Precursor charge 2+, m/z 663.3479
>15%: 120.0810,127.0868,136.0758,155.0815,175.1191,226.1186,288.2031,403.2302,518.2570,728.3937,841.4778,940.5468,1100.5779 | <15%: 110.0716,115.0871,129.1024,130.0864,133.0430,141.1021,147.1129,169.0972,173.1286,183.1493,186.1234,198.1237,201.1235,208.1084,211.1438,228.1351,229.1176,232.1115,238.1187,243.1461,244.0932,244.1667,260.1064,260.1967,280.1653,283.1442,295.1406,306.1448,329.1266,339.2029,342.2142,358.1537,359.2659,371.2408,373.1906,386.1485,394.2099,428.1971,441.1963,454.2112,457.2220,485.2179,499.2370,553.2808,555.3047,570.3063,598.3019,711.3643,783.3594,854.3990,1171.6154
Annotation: 175.1191 [y1 +R] | 288.2031 [y2 +I] | 403.2302 [y3 +D] | 518.2570 [y4 +N[+0.9840]] | 728.3937 [y6 +PI] | 841.4778 [y7 +L] | 940.5468 [y8 +V] | 1100.5779 [y9 +C[+57.0215]] | 1171.6154 [y10 +A] | 155.0815 [b2 +GP] | 226.1186 [b3 +A] | 386.1485 [b4 +C[+57.0215]] | 485.2179 [b5 +V] | 598.3019 [b6 +L] | 711.3643 [y6-NH3] | 208.1084 [b3-H2O] | 127.0868 [a2] | 198.1237 [a3] | 358.1537 [a4] | 457.2220 [a5] | 570.3063 [a6] | 141.1021 [int. PA-CO] | 169.0972 [int. PA] | 183.1493 [int. LP-CO] | 201.1235 [int. IN[+0.9840]-CO] | 211.1438 [int. LP] | 229.1176 [int. IN[+0.9840]] | 232.1115 [int. C[+57.0215]V-CO] | 260.1064 [int. C[+57.0215]V] | 329.1266 [int. PAC[+57.0215]] | 373.1906 [int. C[+57.0215]VL] | 428.1971 [int. PAC[+57.0215]V] | 441.1963 [int. PIN[+0.9840]D] | 133.0430 [imm C(cam)]
Likeliest peptide: GPAC[+57.0215]VLPIN[+0.9840]DIR
How sure: 99%
Modifications: carbamidomethylation on C4 and deamidation on N9 | Chemical formula: C57H96N16O18S | Mass error: +0.2 ppm | Matched intensity: 74% | Stretches of unproven order: G1-P2, P7-I8

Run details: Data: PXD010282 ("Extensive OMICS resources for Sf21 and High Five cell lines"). Organisms in this study: Spodoptera frugiperda and Trichoplusia ni. Conditions of this sample: strain: Sf21; material: cells; extract: tryptic peptides, high pH reversed-phase prefractionated; method: MaxQuant Andromeda peak list, HCD FTMS. The peptides result from digestion with trypsin. Charge deconvolution was applied to those fragments whose charge was readable.